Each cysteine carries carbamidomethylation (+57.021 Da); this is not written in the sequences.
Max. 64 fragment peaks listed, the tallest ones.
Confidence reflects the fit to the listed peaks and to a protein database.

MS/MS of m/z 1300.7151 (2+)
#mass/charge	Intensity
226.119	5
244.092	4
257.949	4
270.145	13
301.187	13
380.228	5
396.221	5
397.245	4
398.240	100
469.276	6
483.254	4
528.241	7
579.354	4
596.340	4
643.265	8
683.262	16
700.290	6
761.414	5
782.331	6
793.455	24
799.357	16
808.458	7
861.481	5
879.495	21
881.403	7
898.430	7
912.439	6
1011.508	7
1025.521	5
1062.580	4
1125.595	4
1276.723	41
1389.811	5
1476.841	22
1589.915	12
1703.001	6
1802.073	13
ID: GVDADQNVVLISIPSVLSPNLAPPGK
Confidence in the match: high
Modifications: none
Bonds covered: 11 of 25
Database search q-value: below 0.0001
Protein match: Amine oxidase domain-containing protein (KK1_025994, A0A151SBF7)
Precursor neutral mass: 2599.416 Da
Residues the ladder does not order: G1-N7, P14-S18, P19-L21, P24-K26
Peak assignments:
y3 301.187
y4 398.240
y5 469.276
y8 793.455
y13 1276.723
y14 1389.811
y15 1476.841
y16 1589.915
y17 1703.001
y18 1802.073
b7 700.290
b8 799.357
b9 898.430
b10 1011.508
y4-H2O 380.228
b7-NH3 683.262
b8-NH3 782.331
b9-NH3 881.403
DQ internal 244.092
PNLA internal 396.221
IPSV internal 397.245

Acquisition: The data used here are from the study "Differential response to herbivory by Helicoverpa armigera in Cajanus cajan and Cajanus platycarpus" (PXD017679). Organism: Cajanus cajan. Experimental condition: material: leaf. Digestion was done with trypsin. MS/MS acquired on Q Exactive HF.